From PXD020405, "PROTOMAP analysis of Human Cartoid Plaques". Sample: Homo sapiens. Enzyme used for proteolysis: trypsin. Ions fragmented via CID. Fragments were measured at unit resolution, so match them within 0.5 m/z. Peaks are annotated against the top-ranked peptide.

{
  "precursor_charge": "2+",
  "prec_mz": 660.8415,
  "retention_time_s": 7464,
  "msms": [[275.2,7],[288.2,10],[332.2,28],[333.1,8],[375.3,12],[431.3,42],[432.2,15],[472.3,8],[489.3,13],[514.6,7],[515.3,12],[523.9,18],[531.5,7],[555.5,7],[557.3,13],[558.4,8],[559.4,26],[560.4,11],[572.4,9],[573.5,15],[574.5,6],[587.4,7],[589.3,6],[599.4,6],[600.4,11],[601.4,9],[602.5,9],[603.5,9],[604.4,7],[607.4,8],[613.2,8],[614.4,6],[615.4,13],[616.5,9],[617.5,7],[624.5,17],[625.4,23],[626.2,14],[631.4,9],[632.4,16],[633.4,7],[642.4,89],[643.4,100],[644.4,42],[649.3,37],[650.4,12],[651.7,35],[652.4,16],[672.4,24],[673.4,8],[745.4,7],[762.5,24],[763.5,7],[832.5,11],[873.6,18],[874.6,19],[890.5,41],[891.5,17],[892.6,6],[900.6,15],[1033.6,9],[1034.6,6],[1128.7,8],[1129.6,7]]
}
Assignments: 288.2: y2, 375.3: y3, 489.3: y4, 649.3: y5, 762.5: y6, 890.5: y7, 523.9: y9^2+, 573.5: y10^2+, 275.2: b2, 332.2: b3, 431.3: b4, 559.4: b5, 672.4: b6, 832.5: b7, 1033.6: b9, 472.3: y4-NH3, 745.4: y6-NH3, 1128.7: b10-H2O or y10-NH3, 651.7: p-H2O^2+, 432.2: b4 13C, 560.4: b5 13C, 650.4: y5 13C, 673.4: b6 13C, 763.5: y6 13C, 891.5: y7 13C, 1034.6: b9 13C
Possible sequences:
1. [+27.9949]-FVGVQLC[+57.0215]NSLR (90%)
PTMs: formylation on the N-terminus and carbamidomethylation on C7 | Error: +2.1 ppm | From protein: Target of Nesh-SH3 (ABI3BP, Q7Z7G0)